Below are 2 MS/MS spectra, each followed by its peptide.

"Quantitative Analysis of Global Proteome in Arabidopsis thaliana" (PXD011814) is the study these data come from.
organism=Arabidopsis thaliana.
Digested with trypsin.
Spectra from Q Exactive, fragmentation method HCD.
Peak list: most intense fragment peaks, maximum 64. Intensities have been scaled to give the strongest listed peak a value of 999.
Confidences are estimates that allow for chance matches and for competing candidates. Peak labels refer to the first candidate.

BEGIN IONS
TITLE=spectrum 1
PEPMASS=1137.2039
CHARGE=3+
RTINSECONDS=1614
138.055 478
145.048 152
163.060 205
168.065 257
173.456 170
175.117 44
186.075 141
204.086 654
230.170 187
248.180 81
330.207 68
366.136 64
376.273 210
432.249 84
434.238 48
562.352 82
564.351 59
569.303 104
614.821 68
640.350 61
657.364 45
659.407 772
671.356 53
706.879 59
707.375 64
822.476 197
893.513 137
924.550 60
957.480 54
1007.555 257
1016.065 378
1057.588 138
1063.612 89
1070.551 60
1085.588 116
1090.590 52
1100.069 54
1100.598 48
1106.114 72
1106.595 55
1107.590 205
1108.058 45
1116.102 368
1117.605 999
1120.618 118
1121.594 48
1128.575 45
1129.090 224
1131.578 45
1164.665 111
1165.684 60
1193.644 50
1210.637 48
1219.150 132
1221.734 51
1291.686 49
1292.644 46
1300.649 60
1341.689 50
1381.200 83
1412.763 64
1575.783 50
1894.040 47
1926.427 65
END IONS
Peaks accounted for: y(1) (376.273) | y(2) (562.352) | y(3) (659.407) | y(3)++ (330.207) | y(4) (822.476) | y(5) (893.513) | y(7) (1063.612) | y(8) (1164.665) | b(2) (432.249) | b(3) (569.303) | b(4) (640.350) | b(6)++ (434.238) | b(9)-H2O (1120.618) | b(9)-NH3 (1121.594) | HexNAc fragment (138.055) | HexNAc-2H2O (168.065) | HexNAc-H2O (186.075) | HexNAc (204.086) | HexHexNAc (366.136) | Y0++ (1016.065) | Y1++ (1117.605) | Y2++ (1219.150) | Y4++ (1381.200) | whole tag (230.170)
Candidates, best first: {"[TMT6plex]-AMHAN[Glycan:HexNAc2Hex6]ITGLAYPWK[TMT6plex]": "90%"}
Formula: C141[13C]8H235N23[15N]2O62S
Explained intensity: 61%
Backbone bonds with an ion: 10 of 13
Order not fixed by the main ion series: A1-M2, N5-I6, G8-L9

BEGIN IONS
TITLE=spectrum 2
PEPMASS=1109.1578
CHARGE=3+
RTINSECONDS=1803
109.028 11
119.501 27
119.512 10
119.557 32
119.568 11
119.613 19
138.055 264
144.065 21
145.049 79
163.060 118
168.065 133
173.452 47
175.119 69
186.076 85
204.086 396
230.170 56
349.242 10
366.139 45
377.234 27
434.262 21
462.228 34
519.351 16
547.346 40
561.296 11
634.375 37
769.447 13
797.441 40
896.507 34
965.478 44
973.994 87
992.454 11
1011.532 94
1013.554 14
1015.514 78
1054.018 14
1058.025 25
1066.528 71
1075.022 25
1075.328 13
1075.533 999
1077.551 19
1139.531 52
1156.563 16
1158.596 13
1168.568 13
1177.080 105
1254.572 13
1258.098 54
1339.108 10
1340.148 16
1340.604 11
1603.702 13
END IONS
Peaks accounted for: y(1) (175.119) | y(4) (462.228) | y(5) (561.296) | b(1) (377.234) | b(2) (434.262) | b(3) (547.346) | b(4) (634.375) | b(5) (797.441) | b(6) (896.507) | b(7) (1011.532) | b(8) (1158.596) | a(1) (349.242) | a(3) (519.351) | a(5) (769.447) | HexNAc fragment (138.055) | HexNAc fragment (144.065) | HexNAc-2H2O (168.065) | HexNAc-H2O (186.076) | HexNAc (204.086) | HexHexNAc (366.139) | Y0++ (973.994) | Y1++ (1075.533) | Y2++ (1177.080) | Y3++ (1258.098) | Y4++ (1339.108) | whole tag (230.170)
Candidates, best first: {"[TMT6plex]-FGLSYVDFNN[Glycan:HexNAc2Hex6]VTADR": "90%"}
Formula: C137[13C]4H218N23[15N]O67
Explained intensity: 77%
Backbone bonds with an ion: 11 of 14
Order not fixed by the main ion series: T12-D14